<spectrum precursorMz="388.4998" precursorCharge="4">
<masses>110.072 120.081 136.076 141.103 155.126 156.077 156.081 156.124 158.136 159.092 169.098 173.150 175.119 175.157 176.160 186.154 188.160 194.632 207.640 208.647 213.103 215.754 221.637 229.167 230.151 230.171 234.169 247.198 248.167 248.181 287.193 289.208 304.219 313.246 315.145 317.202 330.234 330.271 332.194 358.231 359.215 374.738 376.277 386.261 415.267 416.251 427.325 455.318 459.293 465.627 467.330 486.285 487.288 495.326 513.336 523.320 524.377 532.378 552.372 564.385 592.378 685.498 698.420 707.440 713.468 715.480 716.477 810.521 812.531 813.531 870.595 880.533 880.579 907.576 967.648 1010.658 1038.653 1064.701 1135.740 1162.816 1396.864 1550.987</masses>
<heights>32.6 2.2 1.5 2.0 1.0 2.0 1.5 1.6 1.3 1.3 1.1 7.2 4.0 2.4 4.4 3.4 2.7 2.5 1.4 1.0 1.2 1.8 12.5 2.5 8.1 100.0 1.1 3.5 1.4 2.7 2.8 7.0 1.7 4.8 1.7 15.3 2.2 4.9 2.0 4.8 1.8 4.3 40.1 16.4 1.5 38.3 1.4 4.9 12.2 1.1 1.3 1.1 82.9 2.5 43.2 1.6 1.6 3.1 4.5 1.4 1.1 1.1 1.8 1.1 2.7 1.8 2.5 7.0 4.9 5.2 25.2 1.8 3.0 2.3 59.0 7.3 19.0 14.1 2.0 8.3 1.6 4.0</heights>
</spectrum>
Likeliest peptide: [TMT6plex]-WAPPK[TMT6plex]HK[TMT6plex]
Confidence: high, 99%
Modifications: a TMT 6/10/11-plex tag on the N-terminus, a TMT 6/10/11-plex tag on K5 and a TMT 6/10/11-plex tag on K7
Theoretical neutral mass: 1549.9702 Da
Precursor error: -0.0 ppm
Share of listed intensity explained: 71%
Bonds covered: 6 of 6
Species: Homo sapiens
Neutral mass: 1549.970 Da
Peak identities: 230.17 [cleaved tag], 487.29 [b2], 967.65 [y4], 513.34 [y2], 376.28 [y1], 416.25 [b1], 110.07 [H immonium], 870.60 [y3], 1038.65 [b5], 1064.70 [y5], 459.29 [a2], 1010.66 [a5], 455.32 [int(PK[TMT6plex])], 552.37 [int(PPK[TMT6plex])], 1550.99 [prec], 495.33 [y2-H2O], 1135.74 [y6], 141.10 [int(AP-CO)], 427.33 [int(PK[TMT6plex]-CO)], 159.09 [W immonium], 592.38 [int(PK[TMT6plex]H)], 169.10 [int(AP)]

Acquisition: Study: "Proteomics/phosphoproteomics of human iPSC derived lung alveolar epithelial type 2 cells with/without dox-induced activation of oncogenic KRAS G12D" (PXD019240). Sampled organism(s): Homo sapiens. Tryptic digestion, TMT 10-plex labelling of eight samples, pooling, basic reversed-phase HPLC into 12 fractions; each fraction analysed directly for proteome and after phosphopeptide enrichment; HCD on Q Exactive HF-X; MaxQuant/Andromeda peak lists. Sample details: strain: iPSC line with NKX2-1 GFP and SFTPC tdTomato reporters; material: iPSC-derived alveolar epithelial type 2 cells; genotype: doxycycline-inducible KRAS G12D in AAVS1; extract: whole proteome; tmt mix: doxycycline vs vehicle. The peptides result from digestion with trypsin. Instrument = Q Exactive HF-X. The peak lists were processed by MaxQuant, which moves fragments of known charge to their 1+ m/z.